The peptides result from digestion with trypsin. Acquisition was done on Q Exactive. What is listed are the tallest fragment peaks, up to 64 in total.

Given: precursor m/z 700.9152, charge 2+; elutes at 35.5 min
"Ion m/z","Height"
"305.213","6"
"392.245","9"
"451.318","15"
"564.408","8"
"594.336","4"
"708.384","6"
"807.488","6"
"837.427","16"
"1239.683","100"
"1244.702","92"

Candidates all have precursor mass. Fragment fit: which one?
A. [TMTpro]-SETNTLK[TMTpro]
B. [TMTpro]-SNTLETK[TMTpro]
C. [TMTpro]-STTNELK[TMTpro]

Chosen: C ([TMTpro]-STTNELK[TMTpro]). Compare the matched b and y ions: 4 for A, 2 for B and 7 for C.

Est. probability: 99%
Fragment assignments:
ion	m/z
b5	837.427
y1	451.318
b1	392.245
y2	564.408
y4	807.488
whole tag	305.213
b4	708.384
b3	594.336